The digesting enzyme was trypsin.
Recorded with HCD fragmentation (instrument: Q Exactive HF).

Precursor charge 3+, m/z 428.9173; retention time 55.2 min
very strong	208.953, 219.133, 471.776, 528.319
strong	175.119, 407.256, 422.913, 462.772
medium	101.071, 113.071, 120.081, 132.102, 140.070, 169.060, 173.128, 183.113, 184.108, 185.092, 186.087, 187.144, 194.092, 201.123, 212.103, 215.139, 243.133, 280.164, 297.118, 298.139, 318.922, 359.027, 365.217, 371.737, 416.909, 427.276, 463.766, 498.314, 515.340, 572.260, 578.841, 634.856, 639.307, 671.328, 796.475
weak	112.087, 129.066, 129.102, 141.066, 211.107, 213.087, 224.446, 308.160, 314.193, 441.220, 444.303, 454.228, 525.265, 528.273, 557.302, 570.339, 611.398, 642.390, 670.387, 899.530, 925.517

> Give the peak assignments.
175.119 y1 +R, 444.303 y3 +LR, 515.340 y4 +A, 371.737 y6++ +NL, 407.256 y7++ +A, 471.776 y8++ +E, 528.319 y9++ +I, 578.841 y10++ +T, 314.193 y2-NH3, 427.276 y3-NH3, 498.314 y4-NH3, 611.398 y5-NH3, 796.475 y7-NH3, 925.517 y8-NH3, 462.772 y8-H2O++, 212.103 b2-H2O, 213.087 b2-NH3, 454.228 b4-H2O, 525.265 b5-H2O, 639.307 b6-H2O, 101.071 a1, 422.913 precursor-H2O+++, 186.087 int(AN), 187.144 int(TI-CO), 215.139 int(TI), 243.133 int(IE), 112.087 imm(R-NH3)

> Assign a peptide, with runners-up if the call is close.
QTIEANLALRR (prob. 99%)

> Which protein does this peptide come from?
ATP synthase epsilon chain, chloroplastic (atpE, P09468, Arabidopsis thaliana), residues 111 to 121.

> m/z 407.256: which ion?
m/z 407.256 is due to y7++, that is, the last 7 residues (ANLALRR), charge 2+.

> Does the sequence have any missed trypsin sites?
1, after R10.